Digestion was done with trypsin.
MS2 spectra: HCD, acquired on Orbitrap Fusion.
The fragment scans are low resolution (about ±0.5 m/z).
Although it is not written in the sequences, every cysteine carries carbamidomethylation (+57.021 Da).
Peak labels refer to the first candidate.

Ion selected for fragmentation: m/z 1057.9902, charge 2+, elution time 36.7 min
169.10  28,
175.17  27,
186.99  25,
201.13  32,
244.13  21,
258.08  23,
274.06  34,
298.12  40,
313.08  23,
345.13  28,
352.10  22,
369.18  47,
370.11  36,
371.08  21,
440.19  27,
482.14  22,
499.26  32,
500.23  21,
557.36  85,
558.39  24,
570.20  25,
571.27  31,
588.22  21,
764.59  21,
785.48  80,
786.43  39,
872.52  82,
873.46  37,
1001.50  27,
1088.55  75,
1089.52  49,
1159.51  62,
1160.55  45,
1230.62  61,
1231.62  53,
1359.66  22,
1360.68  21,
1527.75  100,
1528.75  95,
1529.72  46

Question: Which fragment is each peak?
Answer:
y1: 175.17
b2: 244.13
b3-18: 313.08
b5-18: 499.26
y5: 557.36
y5 13C: 558.39
b6-18: 570.20
b6-17 or y11-18^2+: 571.27
b6: 588.22
y15^2+: 764.59
y7: 785.48
y7 13C: 786.43
y8: 872.52
y8 13C: 873.46
y9: 1001.50
y10: 1088.55
y10 13C: 1089.52
y11: 1159.51
y11 13C: 1160.55
y12: 1230.62
y12 13C: 1231.62
y13: 1359.66
y13 13C: 1360.68
y15: 1527.75
y15 13C: 1528.75

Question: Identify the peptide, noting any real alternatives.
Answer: ENSGEAPAEAASESPMPTLAR (confidence 0.99)

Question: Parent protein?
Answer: Na(+)/H(+) exchange regulatory cofactor NHE-RF1 (A0A480M1R3), residues 344 to 364 (shared; other genes: 8).

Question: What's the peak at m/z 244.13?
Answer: m/z 244.13 is labelled b2, which refers to the first 2 residues (EN), charge 1+.

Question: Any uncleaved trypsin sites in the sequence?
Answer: No missed sites.